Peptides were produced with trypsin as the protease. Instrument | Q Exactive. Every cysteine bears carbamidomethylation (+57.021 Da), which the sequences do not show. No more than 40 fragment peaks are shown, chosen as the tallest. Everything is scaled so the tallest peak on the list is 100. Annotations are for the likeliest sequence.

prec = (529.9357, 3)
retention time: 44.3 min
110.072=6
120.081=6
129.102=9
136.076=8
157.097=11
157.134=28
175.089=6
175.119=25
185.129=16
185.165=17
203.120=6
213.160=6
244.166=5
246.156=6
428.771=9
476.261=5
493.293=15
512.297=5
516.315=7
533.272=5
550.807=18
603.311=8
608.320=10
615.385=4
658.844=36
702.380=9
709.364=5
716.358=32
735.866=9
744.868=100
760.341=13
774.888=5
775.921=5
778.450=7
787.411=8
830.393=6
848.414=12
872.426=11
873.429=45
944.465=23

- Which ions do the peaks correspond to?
  y13(2+)	744.868
y11(2+)	658.844
y12(2+)	716.358
int LA-CO	157.134
y1	175.119
y9(2+)	550.807
int VL-CO	185.165
int LA	185.129
y8(2+)	493.293
b2	157.097
y10(2+)	608.320
y7(2+)	428.771
y13-H2O(2+)	735.866
a2	129.102
int VL	213.160
y2	246.156

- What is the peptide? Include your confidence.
  VGDTDDELREVLAR
P(correct): 0.99
Not ruled out: none close

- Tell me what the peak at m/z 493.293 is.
  m/z 493.293, ion y8(2+), the last 8 residues (ELREVLAR), charge 2+.

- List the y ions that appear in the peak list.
  y1, y2, y7, y8, y9, y10, y11, y12 and y13.

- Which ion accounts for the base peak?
  The m/z 744.868 peak is y13(2+), meaning the last 13 residues (GDTDDELREVLAR), charge 2+.